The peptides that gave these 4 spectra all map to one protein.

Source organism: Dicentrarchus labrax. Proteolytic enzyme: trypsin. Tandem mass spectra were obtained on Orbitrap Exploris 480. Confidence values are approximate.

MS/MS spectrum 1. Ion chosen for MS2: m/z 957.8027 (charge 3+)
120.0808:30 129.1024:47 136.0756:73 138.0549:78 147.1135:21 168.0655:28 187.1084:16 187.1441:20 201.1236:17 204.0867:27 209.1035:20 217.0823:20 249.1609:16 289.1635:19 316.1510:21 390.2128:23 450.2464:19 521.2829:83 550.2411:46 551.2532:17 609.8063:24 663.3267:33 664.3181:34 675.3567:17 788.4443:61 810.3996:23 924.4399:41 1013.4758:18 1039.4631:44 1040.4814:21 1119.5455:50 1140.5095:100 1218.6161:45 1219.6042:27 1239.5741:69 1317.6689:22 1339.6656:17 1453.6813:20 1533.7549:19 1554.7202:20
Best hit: HALQAPGIN(deam)TDVVTDVVTDNFLC(cam)TGGR
Probability: 90%
Annotated peaks:
120.0808 30 F immonium
129.1024 47 ?
136.0756 73 ?
138.0549 78 ?
147.1135 21 ?
168.0655 28 ?
187.1084 16 ?
187.1441 20 ?
201.1236 17 VT internal
204.0867 27 ?
209.1035 20 b(2)
217.0823 20 N(deam)T internal
249.1609 16 ?
289.1635 19 y(3)
316.1510 21 TDV internal
390.2128 23 y(4)
450.2464 19 b(4)
521.2829 83 b(5)
550.2411 46 y(5)
551.2532 17 ?
609.8063 24 b(12)^2+
663.3267 33 y(6)
664.3181 34 ?
675.3567 17 b(7)
788.4443 61 b(8)
810.3996 23 y(7)
924.4399 41 y(8)
1013.4758 18 ?
1039.4631 44 y(9)
1040.4814 21 ?
1119.5455 50 b(11)
1140.5095 100 y(10)
1218.6161 45 b(12)
1219.6042 27 ?
1239.5741 69 y(11)
1317.6689 22 b(13)
1339.6656 17 ?
1453.6813 20 y(13)
1533.7549 19 b(15)
1554.7202 20 y(14)

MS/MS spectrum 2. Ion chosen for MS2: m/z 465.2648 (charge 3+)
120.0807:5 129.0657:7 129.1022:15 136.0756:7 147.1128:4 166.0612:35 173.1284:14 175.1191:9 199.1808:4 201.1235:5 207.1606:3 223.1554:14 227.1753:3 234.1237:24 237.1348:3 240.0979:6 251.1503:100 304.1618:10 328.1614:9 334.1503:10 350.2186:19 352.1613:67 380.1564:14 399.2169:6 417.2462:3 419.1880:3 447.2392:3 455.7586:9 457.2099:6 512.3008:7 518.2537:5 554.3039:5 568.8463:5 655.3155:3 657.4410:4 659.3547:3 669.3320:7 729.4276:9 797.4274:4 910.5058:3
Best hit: EQLLLKDHLER
Probability: 99%
Annotated peaks:
120.0807 5 ?
129.0657 7 ?
129.1022 15 ?
136.0756 7 ?
147.1128 4 ?
166.0612 35 ?
173.1284 14 ?
175.1191 9 y(1)
199.1808 4 ?
201.1235 5 ?
207.1606 3 ?
223.1554 14 ?
227.1753 3 ?
234.1237 24 ?
237.1348 3 ?
240.0979 6 b(2)-18
251.1503 100 ?
304.1618 10 y(2)
328.1614 9 ?
334.1503 10 ?
350.2186 19 ?
352.1613 67 ?
380.1564 14 ?
399.2169 6 y(6)^2+
417.2462 3 y(3)
419.1880 3 ?
447.2392 3 ?
455.7586 9 y(7)^2+
457.2099 6 ?
512.3008 7 y(8)^2+
518.2537 5 ?
554.3039 5 y(4)
568.8463 5 y(9)^2+
655.3155 3 ?
657.4410 4 ?
659.3547 3 ?
669.3320 7 y(5)
729.4276 9 ?
797.4274 4 y(6)
910.5058 3 y(7)

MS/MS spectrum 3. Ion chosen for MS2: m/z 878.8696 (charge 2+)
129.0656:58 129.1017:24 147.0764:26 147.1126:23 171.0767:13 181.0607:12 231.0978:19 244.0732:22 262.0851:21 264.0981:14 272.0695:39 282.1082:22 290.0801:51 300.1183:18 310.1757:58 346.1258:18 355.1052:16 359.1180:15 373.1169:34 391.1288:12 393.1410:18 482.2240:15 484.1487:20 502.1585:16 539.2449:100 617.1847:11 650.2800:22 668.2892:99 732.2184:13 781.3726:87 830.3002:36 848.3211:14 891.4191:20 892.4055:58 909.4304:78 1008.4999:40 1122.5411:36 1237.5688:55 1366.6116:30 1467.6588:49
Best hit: EC(cam)TEDNVQIEGGDYK
Probability: 99%
Annotated peaks:
129.0656 58 ?
129.1017 24 y(1)-18
147.0764 26 ?
147.1126 23 y(1)
171.0767 13 ?
181.0607 12 ?
231.0978 19 TE internal
244.0732 22 ?
262.0851 21 a(2)
264.0981 14 ?
272.0695 39 b(2)-18
282.1082 22 ?
290.0801 51 b(2)
300.1183 18 ?
310.1757 58 y(2)
346.1258 18 TED internal
355.1052 16 ?
359.1180 15 EDN internal
373.1169 34 b(3)-18
391.1288 12 b(3)
393.1410 18 GGDY internal
482.2240 15 y(4)
484.1487 20 ?
502.1585 16 b(4)-18
539.2449 100 y(5)
617.1847 11 b(5)-18
650.2800 22 y(6)-18
668.2892 99 y(6)
732.2184 13 b(6)-17
781.3726 87 y(7)
830.3002 36 b(7)-18
848.3211 14 ?
891.4191 20 y(8)-18
892.4055 58 y(8)-17
909.4304 78 y(8)
1008.4999 40 y(9)
1122.5411 36 y(10)
1237.5688 55 y(11)
1366.6116 30 y(12)
1467.6588 49 y(13)

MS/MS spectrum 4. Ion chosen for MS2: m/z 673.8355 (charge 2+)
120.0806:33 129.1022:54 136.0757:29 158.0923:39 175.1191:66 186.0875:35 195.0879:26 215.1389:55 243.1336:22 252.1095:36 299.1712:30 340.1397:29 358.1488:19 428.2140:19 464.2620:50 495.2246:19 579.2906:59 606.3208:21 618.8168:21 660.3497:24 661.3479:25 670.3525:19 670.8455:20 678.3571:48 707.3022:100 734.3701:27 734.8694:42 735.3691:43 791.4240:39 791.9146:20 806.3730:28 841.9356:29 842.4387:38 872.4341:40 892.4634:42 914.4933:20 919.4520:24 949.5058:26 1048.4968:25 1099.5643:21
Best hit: NALQ(deam)LVPDSTC(cam)K
Probability: 99%
Annotated peaks:
120.0806 33 ?
129.1022 54 y(1)-18
136.0757 29 ?
158.0923 39 a(2)
175.1191 66 ?
186.0875 35 b(2)
195.0879 26 ?
215.1389 55 ?
243.1336 22 ?
252.1095 36 ?
299.1712 30 b(3)
340.1397 29 ?
358.1488 19 ?
428.2140 19 b(4)
464.2620 50 ?
495.2246 19 y(4)
579.2906 59 ?
606.3208 21 ?
618.8168 21 ?
660.3497 24 ?
661.3479 25 ?
670.3525 19 ?
670.8455 20 ?
678.3571 48 ?
707.3022 100 y(6)
734.3701 27 ?
734.8694 42 ?
735.3691 43 ?
791.4240 39 ?
791.9146 20 ?
806.3730 28 y(7)
841.9356 29 ?
842.4387 38 ?
872.4341 40 ?
892.4634 42 ?
914.4933 20 ?
919.4520 24 y(8)
949.5058 26 ?
1048.4968 25 y(9)
1099.5643 21 ?

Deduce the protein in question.
C3/C5 convertase (LOC127363596, A0A8C4EH92).

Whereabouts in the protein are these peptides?
ECTEDNVQIEGGDYK (44-58), NALQLVPDSTCK (610-621), EQLLLKDHLER (624-634), HALQAPGINTDVVTDVVTDNFLCTGGR (664-690).

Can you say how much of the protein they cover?
The coverage comes to 65 of 775 residues, or 8%.